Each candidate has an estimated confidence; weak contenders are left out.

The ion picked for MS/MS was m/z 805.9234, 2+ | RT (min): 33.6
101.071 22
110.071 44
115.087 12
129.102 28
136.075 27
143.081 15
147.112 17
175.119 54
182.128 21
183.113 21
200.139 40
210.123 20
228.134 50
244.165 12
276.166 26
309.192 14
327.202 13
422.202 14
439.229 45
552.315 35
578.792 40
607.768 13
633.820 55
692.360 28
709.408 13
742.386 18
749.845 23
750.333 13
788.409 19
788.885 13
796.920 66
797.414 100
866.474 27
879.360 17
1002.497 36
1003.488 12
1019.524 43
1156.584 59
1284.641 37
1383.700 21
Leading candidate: QVVQHH[Oxidation]SQVIYTR (prob. 0.90)
Modifications: oxidation on H6
Chemical formula: C70H111N23O21
Precursor error: -0.1 ppm
Intensity explained: 77%
Bond coverage: 9 of 12
From protein: Small ribosomal subunit protein eS25 (RpS25, P48588)
Protein positions: 98-110
Labelled peaks:
101.071  a1
110.071  immonium H
136.075  immonium Y
175.119  y1
200.139  a2
210.123  b2-H2O
228.134  b2
276.166  y2
309.192  b3-H2O
327.202  b3
422.202  y3-NH3
439.229  y3
552.315  y4
578.792  y9²⁺
633.820  y10-H2O²⁺
692.360  y11²⁺
796.920  parent-H2O²⁺
797.414  parent-NH3²⁺
866.474  y7
1002.497  y8-NH3
1019.524  y8
1156.584  y9
1284.641  y10
1383.700  y11

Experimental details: The sample comes from Drosophila melanogaster. enzyme=trypsin. MS2 spectra: HCD, acquired on Q Exactive.